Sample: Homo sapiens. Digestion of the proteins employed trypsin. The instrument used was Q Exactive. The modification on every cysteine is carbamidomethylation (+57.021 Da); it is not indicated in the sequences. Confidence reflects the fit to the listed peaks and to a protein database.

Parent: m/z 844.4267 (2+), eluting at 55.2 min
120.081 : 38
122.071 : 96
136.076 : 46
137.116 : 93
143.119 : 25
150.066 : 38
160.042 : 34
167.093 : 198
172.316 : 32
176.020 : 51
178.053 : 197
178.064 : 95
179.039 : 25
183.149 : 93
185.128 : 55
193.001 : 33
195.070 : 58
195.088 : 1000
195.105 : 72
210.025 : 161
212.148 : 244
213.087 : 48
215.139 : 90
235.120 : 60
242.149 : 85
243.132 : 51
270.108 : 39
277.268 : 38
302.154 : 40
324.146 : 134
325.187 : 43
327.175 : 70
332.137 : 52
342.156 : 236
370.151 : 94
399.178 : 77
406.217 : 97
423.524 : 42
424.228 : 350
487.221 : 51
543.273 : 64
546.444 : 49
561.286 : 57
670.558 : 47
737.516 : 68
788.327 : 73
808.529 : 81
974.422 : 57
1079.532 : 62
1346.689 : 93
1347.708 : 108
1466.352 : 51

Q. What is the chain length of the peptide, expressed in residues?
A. Length: 16 residues.

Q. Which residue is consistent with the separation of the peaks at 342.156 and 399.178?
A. gap=57.022; residue=glycine (G); residue mass=57.021

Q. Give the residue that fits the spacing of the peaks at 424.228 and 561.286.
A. The peaks are 137.058 apart, matching histidine (H) with residue mass 137.059.

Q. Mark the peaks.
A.
212.148  y2 +GK(+8)
327.175  y3 +D
424.228  y4 +P
561.286  y5 +H
1079.532  y10
1346.689  y13 +GPI
195.088  b2 +GH
342.156  b3 +F
399.178  b4 +G
137.116  y1-H2O
406.217  y4-H2O
543.273  y5-H2O
324.146  b3-H2O
167.093  a2
213.087  int(PD)
235.120  int(HP)
270.108  int(PDG)
325.187  int(PIN)
120.081  imm F

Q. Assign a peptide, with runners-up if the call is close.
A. GHFGPINSVAFHPDGK(+8)
Confidence: secure

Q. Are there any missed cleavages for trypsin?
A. No missed cleavages.